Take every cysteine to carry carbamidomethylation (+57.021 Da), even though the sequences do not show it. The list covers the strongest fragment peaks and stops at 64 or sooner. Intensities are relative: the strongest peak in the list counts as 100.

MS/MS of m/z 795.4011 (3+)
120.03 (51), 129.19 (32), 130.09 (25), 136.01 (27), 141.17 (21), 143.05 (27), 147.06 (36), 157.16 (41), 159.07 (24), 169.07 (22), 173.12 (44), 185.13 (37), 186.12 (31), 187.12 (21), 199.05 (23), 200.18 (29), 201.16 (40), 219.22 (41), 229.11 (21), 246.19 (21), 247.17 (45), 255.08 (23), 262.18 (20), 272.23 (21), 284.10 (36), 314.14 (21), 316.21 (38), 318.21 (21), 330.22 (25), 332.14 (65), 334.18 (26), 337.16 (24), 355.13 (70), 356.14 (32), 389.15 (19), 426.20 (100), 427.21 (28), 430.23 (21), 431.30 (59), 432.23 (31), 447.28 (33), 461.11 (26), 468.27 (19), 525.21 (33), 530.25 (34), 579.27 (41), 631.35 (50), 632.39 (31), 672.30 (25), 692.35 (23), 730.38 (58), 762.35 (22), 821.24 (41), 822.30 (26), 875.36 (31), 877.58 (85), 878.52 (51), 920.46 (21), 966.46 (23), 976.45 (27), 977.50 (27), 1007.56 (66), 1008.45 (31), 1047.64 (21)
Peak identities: y1 (147.06) | y2 (246.19) | y4 (432.23) | y5 (579.27) | y6 (692.35) | y8 (920.46) | b2 (185.13) | b3 (314.14) | y2-NH3 (229.11) | b8-H2O (875.36) | a2 (157.16) | y9 or y18 2+ (1007.56) | imm F (120.03) | imm Y (136.01)
Best hit: LAEGEEYTVGQSISVELFADVK (prob. 0.99)
Elemental formula: C106H166N24O38 | Mass error: +0.8 ppm | Explained intensity: 21% | Bonds covered: 8 of 21 | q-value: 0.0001 | Measured neutral mass: 2383.181 Da | Residues whose order the peaks leave open: L1-A2, G4-S14, V15-E16, A19-D20

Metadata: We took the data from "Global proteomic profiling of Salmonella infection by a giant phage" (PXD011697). Sample origin: Salmonella phage SPN3US. Digested with trypsin. Spectra were acquired on Orbitrap Fusion Lumos. MS2 resolution: low (0.5 m/z tolerance).